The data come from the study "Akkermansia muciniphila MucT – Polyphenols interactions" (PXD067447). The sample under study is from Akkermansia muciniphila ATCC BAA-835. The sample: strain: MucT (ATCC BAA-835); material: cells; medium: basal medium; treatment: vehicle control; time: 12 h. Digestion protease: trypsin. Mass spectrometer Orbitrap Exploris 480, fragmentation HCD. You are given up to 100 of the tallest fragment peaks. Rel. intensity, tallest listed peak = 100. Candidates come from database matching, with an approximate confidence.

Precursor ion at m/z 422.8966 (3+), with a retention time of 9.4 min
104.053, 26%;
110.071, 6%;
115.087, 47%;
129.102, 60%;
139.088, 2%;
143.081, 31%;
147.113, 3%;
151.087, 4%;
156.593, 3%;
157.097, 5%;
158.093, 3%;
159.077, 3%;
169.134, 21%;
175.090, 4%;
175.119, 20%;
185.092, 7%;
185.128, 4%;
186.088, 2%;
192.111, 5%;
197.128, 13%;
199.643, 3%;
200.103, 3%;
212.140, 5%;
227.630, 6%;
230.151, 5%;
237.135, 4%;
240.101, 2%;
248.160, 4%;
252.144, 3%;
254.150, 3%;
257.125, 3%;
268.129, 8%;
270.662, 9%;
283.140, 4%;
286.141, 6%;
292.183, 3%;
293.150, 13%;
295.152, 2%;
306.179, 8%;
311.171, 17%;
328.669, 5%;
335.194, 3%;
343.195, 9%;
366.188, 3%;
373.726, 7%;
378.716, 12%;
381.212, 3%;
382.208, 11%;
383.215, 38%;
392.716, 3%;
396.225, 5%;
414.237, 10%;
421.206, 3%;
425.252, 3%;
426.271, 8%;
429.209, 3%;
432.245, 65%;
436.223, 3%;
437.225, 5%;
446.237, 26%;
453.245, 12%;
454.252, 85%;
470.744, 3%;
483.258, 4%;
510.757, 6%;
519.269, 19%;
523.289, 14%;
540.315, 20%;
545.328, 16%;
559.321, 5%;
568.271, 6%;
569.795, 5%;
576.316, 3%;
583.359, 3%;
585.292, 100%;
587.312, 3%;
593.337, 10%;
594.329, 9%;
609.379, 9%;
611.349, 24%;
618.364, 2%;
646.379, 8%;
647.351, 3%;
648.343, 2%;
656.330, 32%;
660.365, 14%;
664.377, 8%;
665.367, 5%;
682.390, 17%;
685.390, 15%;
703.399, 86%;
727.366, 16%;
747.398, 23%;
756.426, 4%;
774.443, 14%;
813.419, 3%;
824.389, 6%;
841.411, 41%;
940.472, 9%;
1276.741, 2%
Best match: KTPVNAAMAAHR - 0.99
Molecular formula: C53H91N19O15S
Mass error: +1.3 ppm
Backbone bonds with an ion: 11 of 11
Species: Akkermansia muciniphila
Neutral mass: 1265.668 Da
Order not shown by the fragments: none
Peak identities:
104.053	Imm-M
110.071	Imm-H
156.593	y2^2+
158.093	y1-NH3
169.134	int(PV-CO)
175.119	y1
186.088	int(NA)
192.111	y3^2+
197.128	int(PV)
212.140	b2-H2O
227.630	y4^2+
230.151	b2
257.125	int(NAA)
270.662	b5^2+
293.150	y5^2+
295.152	y2-NH3
306.179	b6^2+
311.171	int(PVN)
328.669	y6^2+
366.188	y3-NH3
382.208	int(PVNA)
383.215	y3
421.206	y8^2+
426.271	b4
437.225	y4-NH3
453.245	int(PVNAA)
454.252	y4
470.744	y9^2+
510.757	y10-NH3^2+
519.269	y10^2+
523.289	b5-NH3
540.315	b5
568.271	y5-NH3
569.795	y11^2+
583.359	a6
585.292	y5
593.337	b6-H2O
594.329	b6-NH3
611.349	b6
656.330	y6
664.377	b7-H2O
665.367	b7-NH3
682.390	b7
727.366	y7
824.389	y8-NH3
841.411	y8
940.472	y9
Looks chimeric with: AAGTLPSTK (2+), giving b2 143.081, y1 147.113, b3 200.103, y2 248.160, y3 335.194, b5 414.237, y4 432.245, y5 545.328, y6 646.379, y7 703.399